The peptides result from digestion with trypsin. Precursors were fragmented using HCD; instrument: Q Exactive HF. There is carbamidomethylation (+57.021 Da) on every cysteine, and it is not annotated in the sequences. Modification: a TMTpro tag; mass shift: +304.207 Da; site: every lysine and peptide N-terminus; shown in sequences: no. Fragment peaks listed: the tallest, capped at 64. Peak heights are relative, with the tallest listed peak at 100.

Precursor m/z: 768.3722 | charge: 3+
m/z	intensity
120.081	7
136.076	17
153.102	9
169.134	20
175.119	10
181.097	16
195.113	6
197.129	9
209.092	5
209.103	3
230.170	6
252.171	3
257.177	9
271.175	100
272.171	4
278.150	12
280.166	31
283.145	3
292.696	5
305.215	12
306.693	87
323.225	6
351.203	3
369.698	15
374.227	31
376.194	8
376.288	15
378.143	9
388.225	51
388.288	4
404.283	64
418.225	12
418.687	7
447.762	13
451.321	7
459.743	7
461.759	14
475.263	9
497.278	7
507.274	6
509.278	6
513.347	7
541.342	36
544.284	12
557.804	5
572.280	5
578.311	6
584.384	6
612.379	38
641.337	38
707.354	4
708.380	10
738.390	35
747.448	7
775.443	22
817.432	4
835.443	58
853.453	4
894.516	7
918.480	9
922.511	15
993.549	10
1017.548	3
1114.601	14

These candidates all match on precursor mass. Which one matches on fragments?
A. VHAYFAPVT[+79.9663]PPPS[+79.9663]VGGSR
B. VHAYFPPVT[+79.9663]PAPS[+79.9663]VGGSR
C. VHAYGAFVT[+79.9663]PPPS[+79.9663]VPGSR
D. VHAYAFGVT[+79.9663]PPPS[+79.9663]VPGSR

Chosen: A (VHAYFAPVT[+79.9663]PPPS[+79.9663]VGGSR).

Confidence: 99%
Marked peaks: 120.081 -> F immonium | 136.076 -> Y immonium | 169.134 -> internal-PV-CO | 175.119 -> y1 | 195.113 -> internal-PP | 197.129 -> internal-PV | 209.103 -> internal-HA | 271.175 -> b2 2+ | 305.215 -> whole tag | 306.693 -> b3 2+ | 369.698 -> y8-H3PO4 2+ | 376.194 -> y4 | 376.288 -> a1 | 378.143 -> internal-PVT[+79.9663] | 388.225 -> b4 2+ | 404.283 -> b1 | 418.225 -> y9-H3PO4 2+ | 418.687 -> y8 2+ | 461.759 -> b5 2+ | 475.263 -> y5 | 497.278 -> b6 2+ | 513.347 -> a2 | 541.342 -> b2 | 544.284 -> y6-H3PO4 | 584.384 -> a3 | 612.379 -> b3 | 641.337 -> y7-H3PO4 | 738.390 -> y8-H3PO4 | 747.448 -> a4 | 775.443 -> b4 | 835.443 -> y9-H3PO4 | 894.516 -> a5 | 922.511 -> b5 | 993.549 -> b6